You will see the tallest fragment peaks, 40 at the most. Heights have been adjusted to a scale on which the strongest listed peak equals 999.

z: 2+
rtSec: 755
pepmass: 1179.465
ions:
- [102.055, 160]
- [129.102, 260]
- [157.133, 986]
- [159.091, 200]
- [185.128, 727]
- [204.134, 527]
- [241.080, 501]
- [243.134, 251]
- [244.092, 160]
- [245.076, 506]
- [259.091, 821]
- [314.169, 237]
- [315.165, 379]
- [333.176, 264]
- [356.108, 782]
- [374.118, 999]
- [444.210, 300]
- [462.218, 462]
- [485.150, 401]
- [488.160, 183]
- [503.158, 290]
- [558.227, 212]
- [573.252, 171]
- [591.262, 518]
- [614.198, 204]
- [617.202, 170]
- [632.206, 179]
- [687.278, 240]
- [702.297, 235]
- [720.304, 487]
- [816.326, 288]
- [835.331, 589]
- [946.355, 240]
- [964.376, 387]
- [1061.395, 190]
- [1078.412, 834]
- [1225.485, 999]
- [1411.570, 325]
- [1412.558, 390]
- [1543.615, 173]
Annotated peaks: [(102.055, "E immonium"), (129.102, "y1-H2O"), (157.133, "a2"), (159.091, "W immonium"), (185.128, "b2"), (204.134, "y2"), (241.080, "internal EE-H2O"), (243.134, "internal LE"), (244.092, "internal NE"), (245.076, "internal ED"), (259.091, "internal EE"), (314.169, "b3"), (315.165, "y3-H2O"), (333.176, "y3"), (356.108, "internal EED-H2O"), (374.118, "internal EED"), (444.210, "y4-H2O"), (462.218, "y4"), (488.160, "internal NEDE"), (503.158, "internal EEDE"), (573.252, "y5-H2O"), (591.262, "y5"), (687.278, "b6"), (702.297, "y6-H2O"), (720.304, "y6"), (816.326, "b7"), (835.331, "y7"), (946.355, "y8-H2O"), (964.376, "y8"), (1061.395, "y9-NH3"), (1078.412, "y9"), (1225.485, "y10"), (1411.570, "y11")]
Top candidate: ALEEDEEMWFNEDEEEEGK - 99%
PTMs: none
Chemical formula: C99H140N22O43S
Explained intensity: 89%
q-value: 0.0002
Residues whose order the peaks leave open: A1-L2, E4-E6, G18-K19

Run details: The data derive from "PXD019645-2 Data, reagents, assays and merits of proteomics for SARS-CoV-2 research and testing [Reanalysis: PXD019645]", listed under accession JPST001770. Protease: trypsin. Recorded on Orbitrap Fusion Lumos.